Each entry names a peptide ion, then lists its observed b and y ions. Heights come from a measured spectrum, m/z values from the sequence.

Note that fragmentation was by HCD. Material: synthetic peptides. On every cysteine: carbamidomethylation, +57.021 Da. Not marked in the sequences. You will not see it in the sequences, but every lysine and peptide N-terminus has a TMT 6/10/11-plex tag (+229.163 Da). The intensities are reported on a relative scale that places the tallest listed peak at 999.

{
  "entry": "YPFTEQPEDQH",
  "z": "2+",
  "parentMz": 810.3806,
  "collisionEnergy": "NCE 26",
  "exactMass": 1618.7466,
  "peakList": [[156.077,519,"y1"],[284.135,140,"y2"],[393.234,430,"b1"],[399.162,140,"y3"],[490.286,20,"b2"],[528.205,20,"y4"],[614.267,20,"y10 2+"],[625.258,549,"y5"],[637.355,80,"b3"],[738.402,100,"b4"],[753.316,30,"y6"],[867.445,290,"b5"],[882.359,30,"y7"],[983.406,30,"y8"],[995.504,999,"b6"],[1092.556,10,"b7"],[1130.475,10,"y9"],[1221.599,170,"b8"],[1227.528,350,"y10"],[1336.626,549,"b9"],[1464.684,519,"b10"]]
}

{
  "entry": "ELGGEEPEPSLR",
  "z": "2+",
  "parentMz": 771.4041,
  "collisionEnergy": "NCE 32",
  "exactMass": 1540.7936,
  "peakList": [[175.119,270,"y1"],[288.203,30,"y2"],[359.213,420,"b1"],[472.297,999,"b2"],[529.318,90,"b3"],[586.340,60,"b4"],[698.383,549,"y6"],[715.382,280,"b5"],[827.426,150,"y7"],[844.425,619,"b6"],[941.478,50,"b7"],[956.468,20,"y8"],[1013.490,70,"y9"],[1070.520,789,"b8"],[1183.595,260,"y11"],[1254.605,50,"b10"],[1367.689,60,"b11"]]
}

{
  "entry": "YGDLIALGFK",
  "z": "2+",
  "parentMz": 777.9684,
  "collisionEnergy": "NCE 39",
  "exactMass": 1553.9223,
  "peakList": [[376.276,300,"y1"],[393.234,170,"b1"],[450.255,80,"b2"],[523.344,150,"y2"],[565.282,999,"b3"],[580.366,450,"y3"],[678.366,400,"b4"],[693.450,260,"y4"],[764.487,400,"y5"],[791.450,360,"b5"],[862.487,340,"b6"],[877.571,120,"y6"],[975.571,160,"b7"],[990.655,180,"y7"],[1032.593,80,"b8"],[1105.682,20,"y8"],[1162.703,100,"y9"],[1179.661,40,"b9"]]
}

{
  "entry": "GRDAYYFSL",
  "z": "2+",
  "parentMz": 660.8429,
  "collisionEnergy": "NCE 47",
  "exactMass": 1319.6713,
  "peakList": [[132.102,999,"y1"],[219.134,916,"y2"],[287.192,291,"b1"],[315.182,957,"b4 2+"],[396.714,832,"b5 2+"],[443.293,333,"b2"],[478.245,375,"b6 2+"],[558.320,541,"b3"],[629.357,458,"b4"],[792.420,583,"b5"],[955.484,125,"b6"]]
}

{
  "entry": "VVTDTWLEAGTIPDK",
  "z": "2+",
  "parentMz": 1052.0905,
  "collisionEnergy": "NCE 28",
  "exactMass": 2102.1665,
  "peakList": [[329.239,190,"b1"],[376.276,539,"y1"],[428.307,160,"b2"],[491.303,20,"y2"],[529.355,60,"b3"],[588.355,999,"y3"],[644.382,330,"b4"],[701.440,120,"y4"],[745.429,150,"b5"],[802.487,40,"y5"],[859.509,200,"y6"],[930.546,180,"y7"],[931.509,200,"b6"],[1044.593,180,"b7"],[1059.588,150,"y8"],[1172.672,120,"y9"],[1173.635,200,"b8"],[1244.672,170,"b9"],[1301.694,60,"b10"],[1358.752,80,"y10"],[1402.742,110,"b11"],[1459.799,130,"y11"],[1515.826,130,"b12"],[1574.826,20,"y12"],[1675.874,50,"y13"],[1727.905,70,"b14"],[1774.943,30,"y14"]]
}